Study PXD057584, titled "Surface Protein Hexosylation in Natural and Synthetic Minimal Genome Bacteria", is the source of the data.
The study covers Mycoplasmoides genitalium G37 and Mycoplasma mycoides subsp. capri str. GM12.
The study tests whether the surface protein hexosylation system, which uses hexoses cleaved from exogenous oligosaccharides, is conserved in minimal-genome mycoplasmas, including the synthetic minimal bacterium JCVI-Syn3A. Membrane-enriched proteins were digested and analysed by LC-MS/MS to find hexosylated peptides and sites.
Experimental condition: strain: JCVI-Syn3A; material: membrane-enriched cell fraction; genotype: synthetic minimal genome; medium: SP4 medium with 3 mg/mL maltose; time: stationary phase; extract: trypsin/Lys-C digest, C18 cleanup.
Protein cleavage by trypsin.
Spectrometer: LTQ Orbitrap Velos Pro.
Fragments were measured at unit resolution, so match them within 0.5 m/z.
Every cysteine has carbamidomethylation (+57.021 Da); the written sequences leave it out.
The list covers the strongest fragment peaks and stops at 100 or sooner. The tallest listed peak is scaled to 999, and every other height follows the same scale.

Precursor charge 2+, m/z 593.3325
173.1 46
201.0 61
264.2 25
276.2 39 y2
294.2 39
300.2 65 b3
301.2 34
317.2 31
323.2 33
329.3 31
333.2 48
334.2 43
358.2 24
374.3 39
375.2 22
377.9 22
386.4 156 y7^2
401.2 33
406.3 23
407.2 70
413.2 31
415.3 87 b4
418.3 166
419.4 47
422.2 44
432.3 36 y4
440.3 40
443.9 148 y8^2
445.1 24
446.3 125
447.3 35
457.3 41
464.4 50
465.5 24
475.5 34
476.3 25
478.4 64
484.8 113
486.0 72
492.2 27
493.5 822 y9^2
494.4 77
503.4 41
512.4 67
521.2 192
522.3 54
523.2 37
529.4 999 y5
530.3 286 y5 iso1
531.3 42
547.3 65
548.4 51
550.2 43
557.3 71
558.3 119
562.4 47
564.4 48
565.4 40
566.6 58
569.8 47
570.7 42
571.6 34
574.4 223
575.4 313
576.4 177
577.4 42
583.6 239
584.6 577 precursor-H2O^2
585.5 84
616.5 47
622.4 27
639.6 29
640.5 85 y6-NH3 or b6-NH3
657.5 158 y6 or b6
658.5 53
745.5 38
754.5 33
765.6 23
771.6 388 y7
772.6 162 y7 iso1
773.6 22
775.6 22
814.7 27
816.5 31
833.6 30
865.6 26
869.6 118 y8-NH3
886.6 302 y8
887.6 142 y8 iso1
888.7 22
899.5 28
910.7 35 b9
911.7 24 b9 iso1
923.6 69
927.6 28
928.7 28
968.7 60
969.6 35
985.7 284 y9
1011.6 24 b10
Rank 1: SIVDNKPGVTR
Conf.: 99%
Elemental formula: C50H88N16O17; Monoisotopic mass: 1184.6513 Da; Precursor mass error: -0.7 ppm; Neutral mass: 1184.650 Da; Order not fixed by the main ion series: S1-I2, N5-K6, G8-V9